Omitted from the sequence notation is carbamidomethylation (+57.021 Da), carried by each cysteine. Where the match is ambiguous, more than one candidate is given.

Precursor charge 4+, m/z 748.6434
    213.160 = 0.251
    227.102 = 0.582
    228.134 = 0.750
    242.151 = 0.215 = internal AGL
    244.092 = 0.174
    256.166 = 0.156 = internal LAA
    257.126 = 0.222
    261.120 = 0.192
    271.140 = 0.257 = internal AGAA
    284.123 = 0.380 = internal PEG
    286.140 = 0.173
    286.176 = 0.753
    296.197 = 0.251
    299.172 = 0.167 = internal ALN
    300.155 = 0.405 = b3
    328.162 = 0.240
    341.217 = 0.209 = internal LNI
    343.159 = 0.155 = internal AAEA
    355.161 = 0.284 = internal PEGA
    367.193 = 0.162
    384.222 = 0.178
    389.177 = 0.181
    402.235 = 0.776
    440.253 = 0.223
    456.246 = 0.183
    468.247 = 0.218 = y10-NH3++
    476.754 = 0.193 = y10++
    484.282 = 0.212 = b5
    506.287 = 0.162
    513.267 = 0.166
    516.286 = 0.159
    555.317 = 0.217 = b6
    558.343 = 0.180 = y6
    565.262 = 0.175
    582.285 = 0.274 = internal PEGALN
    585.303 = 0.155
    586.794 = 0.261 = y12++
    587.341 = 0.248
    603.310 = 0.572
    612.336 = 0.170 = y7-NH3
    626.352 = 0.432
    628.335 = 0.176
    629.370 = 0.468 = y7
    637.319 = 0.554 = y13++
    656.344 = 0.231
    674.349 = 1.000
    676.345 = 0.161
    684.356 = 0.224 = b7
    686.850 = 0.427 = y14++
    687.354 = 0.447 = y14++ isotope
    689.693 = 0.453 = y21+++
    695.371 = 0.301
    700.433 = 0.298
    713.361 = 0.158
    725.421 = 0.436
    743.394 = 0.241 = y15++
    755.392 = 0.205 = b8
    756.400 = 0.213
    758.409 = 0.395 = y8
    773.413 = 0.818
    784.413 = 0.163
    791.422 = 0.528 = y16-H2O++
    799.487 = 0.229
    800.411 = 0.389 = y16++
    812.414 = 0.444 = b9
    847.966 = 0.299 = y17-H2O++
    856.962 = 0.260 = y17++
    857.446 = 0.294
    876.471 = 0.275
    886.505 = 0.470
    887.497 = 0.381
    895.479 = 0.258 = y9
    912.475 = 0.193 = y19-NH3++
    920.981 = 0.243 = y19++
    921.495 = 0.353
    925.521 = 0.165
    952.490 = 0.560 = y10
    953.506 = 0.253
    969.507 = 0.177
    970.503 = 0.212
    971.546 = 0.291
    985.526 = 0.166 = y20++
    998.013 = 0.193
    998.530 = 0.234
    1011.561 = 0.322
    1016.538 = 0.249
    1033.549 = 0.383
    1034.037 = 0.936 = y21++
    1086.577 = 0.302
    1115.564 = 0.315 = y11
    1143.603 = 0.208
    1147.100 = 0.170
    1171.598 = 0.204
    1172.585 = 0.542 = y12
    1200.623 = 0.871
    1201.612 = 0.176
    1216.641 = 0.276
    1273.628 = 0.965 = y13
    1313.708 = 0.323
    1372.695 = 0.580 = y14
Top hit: VAELAAEAGLPEGALNIVTGYGHEAGAALAR
How sure: near certain
Molecular formula: C131H211N37O43; Matched intensity: 43%; Bond coverage: 21 of 30; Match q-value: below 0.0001
Looks chimeric with: ALLGGDGDVIADILR, 2+, precursor 749.42. Ions: y6 700.433, y9 971.546, y10 1086.577, y11 1143.603, y12 1200.623, y13 1313.708

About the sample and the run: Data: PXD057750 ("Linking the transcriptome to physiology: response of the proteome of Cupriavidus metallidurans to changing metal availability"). Biological source: Cupriavidus metallidurans CH34. Conditions of this sample: medium: Tris-buffered mineral salt medium with sodium gluconate. The sample was digested using trypsin. Spectra were recorded on Orbitrap Exploris 480 using HCD fragmentation.